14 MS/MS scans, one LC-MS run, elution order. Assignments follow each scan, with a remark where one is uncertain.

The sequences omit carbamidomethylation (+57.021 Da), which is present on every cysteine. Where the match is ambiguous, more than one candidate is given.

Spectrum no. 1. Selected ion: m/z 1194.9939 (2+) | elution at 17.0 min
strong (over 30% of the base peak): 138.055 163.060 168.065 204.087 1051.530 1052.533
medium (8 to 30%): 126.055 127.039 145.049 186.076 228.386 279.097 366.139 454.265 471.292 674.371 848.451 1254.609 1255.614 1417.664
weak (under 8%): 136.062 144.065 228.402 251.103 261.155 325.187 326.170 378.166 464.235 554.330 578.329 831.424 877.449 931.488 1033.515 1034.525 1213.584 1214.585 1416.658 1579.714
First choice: DYVPIN[+1540.5285]K 90%
Calculated mass: 2387.9725 Da; Bond coverage: 3 of 6; Measured neutral mass: 2387.973 Da; Residues whose order the peaks leave open: D1-Y2, P4-I5, N6-K7
Fragment matches: 204.087 is HexNAc | 1052.533 is Y1 isotope | 1051.530 is Y1 | 138.055 is HexNAc fragment | 168.065 is HexNAc-2H2O | 848.451 is Y0 | 186.076 is HexNAc-H2O | 471.292 is y4 | 1255.614 is Y2 isotope | 366.139 is HexHexNAc | 454.265 is y4-NH3 | 1254.609 is Y2 | 279.097 is b2 | 251.103 is a2 | 261.155 is y2 | 144.065 is HexNAc fragment | 1416.658 is Y3 | 378.166 is b3 | 325.187 is int(PIN)

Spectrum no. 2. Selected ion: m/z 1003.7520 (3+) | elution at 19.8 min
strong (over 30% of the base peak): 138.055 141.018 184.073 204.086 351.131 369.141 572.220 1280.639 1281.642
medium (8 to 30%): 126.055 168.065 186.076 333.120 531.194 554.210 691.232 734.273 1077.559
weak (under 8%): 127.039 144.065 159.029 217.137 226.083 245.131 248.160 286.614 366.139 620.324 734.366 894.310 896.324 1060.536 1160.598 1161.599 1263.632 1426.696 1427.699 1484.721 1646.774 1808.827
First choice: MLVN[+1930.6923]GTVDTK selected as M+1 90%
Calculated mass: 3007.2459 Da; Bond coverage: 4 of 9; Measured neutral mass: 3008.234 Da (M+1 peak); Residues whose order the peaks leave open: M1-L2, G5-D8, T9-K10
Fragment matches: 138.055 is HexNAc fragment | 1281.642 is Y1 isotope | 204.086 is HexNAc | 1280.639 is Y1 | 1077.559 is Y0 | 168.065 is HexNAc-2H2O | 186.076 is HexNAc-H2O | 217.137 is a2 | 144.065 is HexNAc fragment | 1427.699 is Y1+Fuc isotope | 620.324 is y6 | 248.160 is y2 | 366.139 is HexHexNAc | 1426.696 is Y1+Fuc | 734.366 is y7 | 245.131 is b2

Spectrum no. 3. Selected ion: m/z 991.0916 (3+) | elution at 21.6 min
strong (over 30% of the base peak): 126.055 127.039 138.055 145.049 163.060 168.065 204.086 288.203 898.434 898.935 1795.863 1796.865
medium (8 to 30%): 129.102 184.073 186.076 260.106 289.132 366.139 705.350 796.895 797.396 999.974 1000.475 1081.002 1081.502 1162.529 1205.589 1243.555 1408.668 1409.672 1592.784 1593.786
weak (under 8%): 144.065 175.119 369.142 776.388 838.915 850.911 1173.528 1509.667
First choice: VCKPFAN[+1378.4757]ASTNDIR 90%
Calculated mass: 2970.2534 Da; Bond coverage: 6 of 13; Measured neutral mass: 2970.253 Da; Residues whose order the peaks leave open: V1-C2, P4-N7, S9-D12
Fragment matches: 138.055 is HexNAc fragment | 204.086 is HexNAc | 898.935 is Y1^2 isotope | 1796.865 is Y1 isotope | 898.434 is Y1^2 | 168.065 is HexNAc-2H2O | 1795.863 is Y1 | 288.203 is y2 | 1000.475 is Y2^2 isotope | 186.076 is HexNAc-H2O | 260.106 is b2 | 1081.502 is Y3^2 isotope | 797.396 is Y0^2 isotope | 366.139 is HexHexNAc | 1593.786 is Y0 isotope | 1205.589 is y11 | 796.895 is Y0^2 | 999.974 is Y2^2 | 1592.784 is Y0 | 705.350 is y6 | 289.132 is int(CK) | 1081.002 is Y3^2 | 776.388 is y7 | 1173.528 is b11-NH3 | 175.119 is y1 | 144.065 is HexNAc fragment

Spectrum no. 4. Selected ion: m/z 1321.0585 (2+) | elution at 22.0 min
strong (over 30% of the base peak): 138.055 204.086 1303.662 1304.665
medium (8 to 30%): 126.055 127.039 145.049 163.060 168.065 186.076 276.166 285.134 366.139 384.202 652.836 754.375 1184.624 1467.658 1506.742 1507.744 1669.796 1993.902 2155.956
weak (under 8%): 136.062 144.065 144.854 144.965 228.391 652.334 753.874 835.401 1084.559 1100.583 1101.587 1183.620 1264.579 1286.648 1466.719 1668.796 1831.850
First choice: FHVLVN[+1540.5285]DTR 90%
Calculated mass: 2640.1060 Da; Bond coverage: 3 of 8; Measured neutral mass: 2640.102 Da; Residues whose order the peaks leave open: F1-H2, L4-D7, T8-R9
Fragment matches: 1304.665 is Y1 isotope | 1303.662 is Y1 | 204.086 is HexNAc | 138.055 is HexNAc fragment | 168.065 is HexNAc-2H2O | 1507.744 is Y2 isotope | 186.076 is HexNAc-H2O | 285.134 is b2 | 276.166 is y2 | 1506.742 is Y2 | 366.139 is HexHexNAc | 652.836 is Y1^2 isotope | 384.202 is b3 | 652.334 is Y1^2 | 1101.587 is Y0 isotope | 1668.796 is Y3 | 1100.583 is Y0 | 753.874 is Y2^2 | 144.065 is HexNAc fragment

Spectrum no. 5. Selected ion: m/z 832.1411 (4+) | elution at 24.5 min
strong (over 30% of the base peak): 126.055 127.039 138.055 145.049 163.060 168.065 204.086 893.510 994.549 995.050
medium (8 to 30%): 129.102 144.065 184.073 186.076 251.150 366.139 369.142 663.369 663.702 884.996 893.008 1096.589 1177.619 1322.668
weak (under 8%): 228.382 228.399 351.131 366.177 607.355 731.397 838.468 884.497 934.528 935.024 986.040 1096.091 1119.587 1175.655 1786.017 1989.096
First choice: LHDKINGQIGVHIVN[+1540.5285]K 90%
Calculated mass: 3324.5342 Da; Bond coverage: 4 of 15; Measured neutral mass: 3324.535 Da; Residues whose order the peaks leave open: L1-H2, K4-I5, N6-V11, H12-K16
Fragment matches: 995.050 is Y1^2 isotope | 138.055 is HexNAc fragment | 204.086 is HexNAc | 994.549 is Y1^2 | 168.065 is HexNAc-2H2O | 893.510 is Y0^2 isotope | 186.076 is HexNAc-H2O | 663.702 is Y1^3 isotope | 893.008 is Y0^2 | 663.369 is Y1^3 | 1096.589 is Y2^2 isotope | 129.102 is y1-H2O | 366.139 is HexHexNAc | 251.150 is b2 | 144.065 is HexNAc fragment | 1096.091 is Y2^2 | 1175.655 is b11 | 366.177 is b3 | 607.355 is b5

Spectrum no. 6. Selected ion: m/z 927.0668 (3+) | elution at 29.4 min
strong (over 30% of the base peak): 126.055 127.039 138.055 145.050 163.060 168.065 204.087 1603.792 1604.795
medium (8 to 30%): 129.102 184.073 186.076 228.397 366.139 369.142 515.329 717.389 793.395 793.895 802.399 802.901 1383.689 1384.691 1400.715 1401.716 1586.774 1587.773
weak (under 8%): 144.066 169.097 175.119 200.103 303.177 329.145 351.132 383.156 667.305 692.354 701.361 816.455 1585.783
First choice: QAEAAN[+1378.4757]VSDLVQR 90%
Calculated mass: 2778.1812 Da; Bond coverage: 7 of 12; Measured neutral mass: 2778.179 Da; Residues whose order the peaks leave open: Q1-A2, A4-N6, S8-D9, L10-V11
Fragment matches: 204.087 is HexNAc | 138.055 is HexNAc fragment | 1604.795 is Y1 isotope | 168.065 is HexNAc-2H2O | 1603.792 is Y1 | 186.076 is HexNAc-H2O | 717.389 is y6 | 366.139 is HexHexNAc | 802.901 is Y1^2 isotope | 1401.716 is Y0 isotope | 1400.715 is Y0 | 802.399 is Y1^2 | 515.329 is y4 | 816.455 is y7 | 175.119 is y1 | 200.103 is b2 | 144.066 is HexNAc fragment | 667.305 is b7-NH3 | 303.177 is y2 | 329.145 is b3 | 383.156 is b4-NH3

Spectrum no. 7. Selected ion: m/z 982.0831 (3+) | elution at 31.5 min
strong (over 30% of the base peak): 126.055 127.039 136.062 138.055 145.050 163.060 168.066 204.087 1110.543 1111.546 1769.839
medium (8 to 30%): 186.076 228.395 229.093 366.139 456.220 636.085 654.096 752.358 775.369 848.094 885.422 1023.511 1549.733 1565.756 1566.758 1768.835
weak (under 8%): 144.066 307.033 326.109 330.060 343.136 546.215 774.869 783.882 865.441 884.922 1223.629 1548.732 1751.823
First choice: NNN[+1378.4757]ISGTLNENTFK 90%
Calculated mass: 2943.2238 Da; Bond coverage: 6 of 13; Protein match: SFRICE_040026 (SFRICE_040026, A0A2H1WNK9); Protein's organism: Spodoptera frugiperda; Measured neutral mass: 2943.227 Da; Residues whose order the peaks leave open: G6-T7, N9-K14
Fragment matches: 204.087 is HexNAc | 138.055 is HexNAc fragment | 1769.839 is Y1 isotope | 168.066 is HexNAc-2H2O | 1111.546 is y10 isotope | 1110.543 is y10 | 1566.758 is Y0 isotope | 186.076 is HexNAc-H2O | 1768.835 is Y1 | 366.139 is HexHexNAc | 1565.756 is Y0 | 1023.511 is y9 | 456.220 is b4 | 752.358 is y6 | 885.422 is Y1^2 isotope | 229.093 is b2 | 1223.629 is y11 | 144.066 is HexNAc fragment | 865.441 is y7 | 343.136 is b3 | 884.922 is Y1^2 | 326.109 is b3-NH3

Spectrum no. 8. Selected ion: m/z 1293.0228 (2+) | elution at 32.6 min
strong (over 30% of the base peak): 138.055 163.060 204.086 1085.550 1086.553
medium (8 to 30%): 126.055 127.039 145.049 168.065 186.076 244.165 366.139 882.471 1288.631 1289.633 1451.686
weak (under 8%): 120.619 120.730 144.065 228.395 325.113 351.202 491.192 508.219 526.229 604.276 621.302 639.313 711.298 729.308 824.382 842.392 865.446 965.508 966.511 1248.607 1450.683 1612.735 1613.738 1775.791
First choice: FN[+1702.5813]YTIPK 90%
Calculated mass: 2584.0460 Da; Bond coverage: 2 of 6; Measured neutral mass: 2584.031 Da; Residues whose order the peaks leave open: F1-T4, P6-K7
Fragment matches: 1086.553 is Y1 isotope | 1085.550 is Y1 | 204.086 is HexNAc | 138.055 is HexNAc fragment | 168.065 is HexNAc-2H2O | 1289.633 is Y2 isotope | 186.076 is HexNAc-H2O | 1288.631 is Y2 | 882.471 is Y0 | 366.139 is HexHexNAc | 244.165 is y2 | 1450.683 is Y3 | 621.302 is b5-H2O | 508.219 is b4-H2O | 144.065 is HexNAc fragment | 639.313 is b5 | 1612.735 is Y4 | 526.229 is b4

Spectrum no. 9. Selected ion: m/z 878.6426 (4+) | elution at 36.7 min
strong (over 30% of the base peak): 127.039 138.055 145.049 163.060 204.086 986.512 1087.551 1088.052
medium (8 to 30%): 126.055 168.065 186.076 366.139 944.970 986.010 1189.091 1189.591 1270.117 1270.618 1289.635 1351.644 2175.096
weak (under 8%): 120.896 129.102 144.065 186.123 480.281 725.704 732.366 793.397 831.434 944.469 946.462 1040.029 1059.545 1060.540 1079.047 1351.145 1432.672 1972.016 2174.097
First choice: GKTPAN[+1540.5285]LTEIDVHDVAYK 90%
Calculated mass: 3510.5394 Da; Bond coverage: 7 of 17; Protein match: UDP-glucuronosyltransferase (A0A5Q0TYU7); Protein's organism: Spodoptera frugiperda; Measured neutral mass: 3510.541 Da; Residues whose order the peaks leave open: G1-K2, T3-L7, T8-E9, H13-D14, V15-K18
Fragment matches: 1088.052 is Y1^2 isotope | 138.055 is HexNAc fragment | 204.086 is HexNAc | 1087.551 is Y1^2 | 986.512 is Y0^2 isotope | 168.065 is HexNAc-2H2O | 1189.591 is Y2^2 isotope | 1270.618 is Y3^2 isotope | 986.010 is Y0^2 | 186.076 is HexNAc-H2O | 1189.091 is Y2^2 | 366.139 is HexHexNAc | 1351.644 is Y4^2 isotope | 1270.117 is Y3^2 | 2175.096 is Y1 isotope | 1289.635 is y11 | 831.434 is y7 | 946.462 is y8 | 1060.540 is y9 isotope | 186.123 is b2 | 129.102 is y1-H2O | 732.366 is y6 | 2174.097 is Y1 | 480.281 is y4 | 1351.145 is Y4^2 | 1059.545 is y9 | 144.065 is HexNAc fragment

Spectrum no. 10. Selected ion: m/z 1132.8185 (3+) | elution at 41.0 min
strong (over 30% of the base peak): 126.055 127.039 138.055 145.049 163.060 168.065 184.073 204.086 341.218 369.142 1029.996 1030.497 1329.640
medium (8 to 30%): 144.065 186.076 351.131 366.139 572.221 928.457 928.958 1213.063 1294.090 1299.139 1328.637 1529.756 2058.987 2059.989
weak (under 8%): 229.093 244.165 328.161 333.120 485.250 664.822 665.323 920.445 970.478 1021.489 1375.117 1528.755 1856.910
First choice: NN[+1540.5285]VSLPQNNKFDFYR 90%
Calculated mass: 3395.4298 Da; Bond coverage: 4 of 14; Measured neutral mass: 3395.434 Da; Residues whose order the peaks leave open: S4-L5, P6-D12, F13-R15
Fragment matches: 204.086 is HexNAc | 138.055 is HexNAc fragment | 1030.497 is Y1^2 isotope | 168.065 is HexNAc-2H2O | 1329.640 is y10 isotope | 1029.996 is Y1^2 | 186.076 is HexNAc-H2O | 1328.637 is y10 | 928.958 is Y0^2 isotope | 366.139 is HexHexNAc | 144.065 is HexNAc fragment | 1529.756 is y12 isotope | 928.457 is Y0^2 | 2058.987 is Y1 | 1528.755 is y12 | 485.250 is y3 | 665.323 is y10^2 isotope | 328.161 is b3 | 229.093 is b2 | 664.822 is y10^2

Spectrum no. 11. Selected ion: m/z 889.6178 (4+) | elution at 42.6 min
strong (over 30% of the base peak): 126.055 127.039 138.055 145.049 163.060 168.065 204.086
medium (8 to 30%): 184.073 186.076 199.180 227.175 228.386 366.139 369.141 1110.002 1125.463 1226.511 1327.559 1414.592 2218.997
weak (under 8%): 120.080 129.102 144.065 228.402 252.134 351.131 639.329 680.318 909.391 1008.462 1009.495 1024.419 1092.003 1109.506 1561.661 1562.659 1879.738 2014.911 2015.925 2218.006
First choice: not identified
Measured neutral mass: 3554.442 Da

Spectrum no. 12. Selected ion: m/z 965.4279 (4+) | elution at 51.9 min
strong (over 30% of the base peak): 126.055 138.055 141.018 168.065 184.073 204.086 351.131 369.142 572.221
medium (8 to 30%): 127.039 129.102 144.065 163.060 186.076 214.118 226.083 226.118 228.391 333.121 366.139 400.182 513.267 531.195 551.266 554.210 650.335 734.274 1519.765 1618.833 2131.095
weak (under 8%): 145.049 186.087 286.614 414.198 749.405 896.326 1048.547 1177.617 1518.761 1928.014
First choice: no reliable match
Measured neutral mass: 3857.682 Da

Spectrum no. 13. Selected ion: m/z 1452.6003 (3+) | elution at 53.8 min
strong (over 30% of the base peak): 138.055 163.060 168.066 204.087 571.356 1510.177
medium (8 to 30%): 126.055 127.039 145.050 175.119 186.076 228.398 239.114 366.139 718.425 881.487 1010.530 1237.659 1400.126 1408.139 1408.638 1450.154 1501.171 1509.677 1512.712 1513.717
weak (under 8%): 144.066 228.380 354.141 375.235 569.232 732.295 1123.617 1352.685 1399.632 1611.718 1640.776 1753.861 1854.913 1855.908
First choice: THDNTYN[+1540.5285]DTLQCDNIEYFPVTVR 90%
Calculated mass: 4354.7840 Da; Bond coverage: 17 of 22; Measured neutral mass: 4354.779 Da; Residues whose order the peaks leave open: T1-H2, N4-T5, N7-D8, P19-V20, T21-V22
Fragment matches: 204.087 is HexNAc | 138.055 is HexNAc fragment | 1510.177 is Y1^2 isotope | 571.356 is y5 | 168.066 is HexNAc-2H2O | 1408.638 is Y0^2 isotope | 186.076 is HexNAc-H2O | 1509.677 is Y1^2 | 718.425 is y6 | 1010.530 is y8 | 366.139 is HexHexNAc | 881.487 is y7 | 1408.139 is Y0^2 | 1513.717 is y12 isotope | 175.119 is y1 | 1237.659 is y10 | 1512.712 is y12 | 239.114 is b2 | 375.235 is y3 | 1640.776 is y13 | 144.066 is HexNAc fragment | 1855.908 is y15 isotope | 354.141 is b3 | 1352.685 is y11 | 732.295 is b6 | 1123.617 is y9 | 1854.913 is y15 | 1753.861 is y14 | 569.232 is b5

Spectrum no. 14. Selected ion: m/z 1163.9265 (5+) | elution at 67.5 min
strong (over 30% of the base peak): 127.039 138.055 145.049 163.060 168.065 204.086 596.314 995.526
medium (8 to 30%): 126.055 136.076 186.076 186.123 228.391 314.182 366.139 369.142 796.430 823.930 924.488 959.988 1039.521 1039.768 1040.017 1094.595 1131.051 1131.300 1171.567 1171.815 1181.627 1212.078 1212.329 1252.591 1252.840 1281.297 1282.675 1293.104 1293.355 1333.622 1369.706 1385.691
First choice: no reliable match
Measured neutral mass: 5814.596 Da

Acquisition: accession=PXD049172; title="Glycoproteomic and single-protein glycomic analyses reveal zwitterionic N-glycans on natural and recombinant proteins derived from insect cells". Organisms in this study: Spodoptera frugiperda and Trichoplusia ni. Qualitative glycoproteomic survey of the native N-glycoproteome of insect cell lines used for recombinant protein production, looking for non-human glycan features such as phosphorylcholine and glucuronic acid. Whole-cell tryptic digests were enriched for glycopeptides by ion-pairing HILIC, and individual fractions were analysed by LC-MS/MS. These runs are fractions of a single pooled Sf9 sample. Conditions of this sample: strain: Sf9; material: whole cell lysate; medium: IPL-41 medium without additives; time: 4 days; extract: tryptic glycopeptides, IP-HILIC enriched; fraction: IP-HILIC fraction 35. Proteolysis: trypsin. The experiment used Orbitrap Exploris 480 as its mass spectrometer.